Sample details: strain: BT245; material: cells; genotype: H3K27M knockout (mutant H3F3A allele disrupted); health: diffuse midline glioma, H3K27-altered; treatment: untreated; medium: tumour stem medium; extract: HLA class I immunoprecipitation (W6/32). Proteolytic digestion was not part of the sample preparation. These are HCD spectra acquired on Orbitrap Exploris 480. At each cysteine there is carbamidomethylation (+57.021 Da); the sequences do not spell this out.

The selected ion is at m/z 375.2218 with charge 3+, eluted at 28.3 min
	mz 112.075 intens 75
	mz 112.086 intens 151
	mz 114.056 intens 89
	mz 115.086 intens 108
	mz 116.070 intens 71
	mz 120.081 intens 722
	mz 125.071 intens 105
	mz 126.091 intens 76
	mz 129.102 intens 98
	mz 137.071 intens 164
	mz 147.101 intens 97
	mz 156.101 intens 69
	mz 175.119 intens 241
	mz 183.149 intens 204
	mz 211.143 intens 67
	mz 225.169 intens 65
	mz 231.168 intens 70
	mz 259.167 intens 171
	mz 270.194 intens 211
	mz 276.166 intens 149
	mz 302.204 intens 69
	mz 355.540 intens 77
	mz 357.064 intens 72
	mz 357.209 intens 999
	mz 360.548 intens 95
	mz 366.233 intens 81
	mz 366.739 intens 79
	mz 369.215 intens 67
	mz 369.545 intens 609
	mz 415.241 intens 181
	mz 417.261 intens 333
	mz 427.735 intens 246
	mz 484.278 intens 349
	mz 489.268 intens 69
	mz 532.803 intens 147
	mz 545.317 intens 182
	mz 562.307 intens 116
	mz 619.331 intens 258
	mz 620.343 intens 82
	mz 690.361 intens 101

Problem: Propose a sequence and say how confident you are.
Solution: RIFAGFRTR (99%)

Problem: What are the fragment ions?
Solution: 112.09 [immonium R-NH3], 120.08 [immonium F], 175.12 [y(1)], 270.19 [b(2)], 276.17 [y(2)], 369.22 [parent-H2O^3], 369.55 [parent-NH3^3], 415.24 [y(3)-NH3], 417.26 [b(3)], 427.74 [y(7)^2], 484.28 [y(8)^2], 545.32 [b(5)], 562.31 [y(4)-NH3], 619.33 [y(5)-NH3]

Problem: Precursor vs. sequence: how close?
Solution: Error +2.2 ppm vs. calculated m/z 375.2210.

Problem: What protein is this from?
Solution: Kinesin-like protein KIF27 (KIF27, Q86VH2), residues 615 to 623.

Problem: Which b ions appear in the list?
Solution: b2, b3 and b5.